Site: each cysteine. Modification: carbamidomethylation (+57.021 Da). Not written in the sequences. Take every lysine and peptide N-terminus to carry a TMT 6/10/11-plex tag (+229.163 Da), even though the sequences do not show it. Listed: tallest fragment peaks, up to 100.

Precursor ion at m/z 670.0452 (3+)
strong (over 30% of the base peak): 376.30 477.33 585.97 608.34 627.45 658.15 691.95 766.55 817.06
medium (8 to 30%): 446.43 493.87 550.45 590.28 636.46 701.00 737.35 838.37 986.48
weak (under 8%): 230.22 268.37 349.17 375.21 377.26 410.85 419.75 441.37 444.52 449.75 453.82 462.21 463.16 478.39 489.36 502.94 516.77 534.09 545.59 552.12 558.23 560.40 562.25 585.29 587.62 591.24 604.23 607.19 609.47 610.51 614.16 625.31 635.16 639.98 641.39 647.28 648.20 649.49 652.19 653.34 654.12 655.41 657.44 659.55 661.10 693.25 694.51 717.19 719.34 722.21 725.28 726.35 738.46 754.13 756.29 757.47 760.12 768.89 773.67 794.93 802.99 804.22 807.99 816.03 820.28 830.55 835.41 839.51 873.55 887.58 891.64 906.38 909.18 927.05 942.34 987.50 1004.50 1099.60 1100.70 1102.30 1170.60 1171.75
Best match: QGIIDMVLATEMTK (prob. 99%)
Modified residues: only the fixed ones
Chemical formula: C82[13C]8H156N18[15N]2O26S2
Monoisotopic mass: 2007.1150 Da
Bond coverage: 8 of 13
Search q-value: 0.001
Protein match: High affinity cAMP-specific and IBMX-insensitive 3',5'-cyclic phosphodiesterase 8A (PDE8A, O60658)
Species: Homo sapiens
Precursor neutral mass: 2007.114 Da
What each peak is: 376.30 [y_1] | 377.26 [y_1+i] | 477.33 [y_2] | 478.39 [y_2+i] | 493.87 [b_7(2+)] | 550.45 [b_8(2+)] | 585.97 [b_9(2+)] | 590.28 [y_3-18] | 591.24 [y_3-18+i] | 608.34 [y_3] | 609.47 [y_3+i] | 636.46 [b_10(2+)] | 691.95 [b_11-18(2+)] | 701.00 [b_11(2+)] | 719.34 [y_4-18] | 737.35 [y_4] | 766.55 [b_12(2+)] | 817.06 [b_13(2+)] | 838.37 [y_5] | 839.51 [y_5+i] | 887.58 [b_6] | 986.48 [b_7] | 987.50 [b_7+i] | 1004.50 [y_7-18] | 1099.60 [b_8] | 1100.70 [b_8+i] | 1170.60 [b_9] | 1171.75 [b_9+i]

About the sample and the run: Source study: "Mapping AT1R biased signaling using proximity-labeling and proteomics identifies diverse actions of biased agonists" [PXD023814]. Species sampled: Homo sapiens. The sample: material: cells (streptavidin-enriched proximity-labeled proteins); genotype: doxycycline-inducible AT1R-APEX overexpression; extract: biotin-streptavidin enrichment; method: TMT multiplexed labeling, Orbitrap. Protease for the digest: trypsin. Peptide fragmentation: CID. The fragment scans are low resolution (about ±0.5 m/z).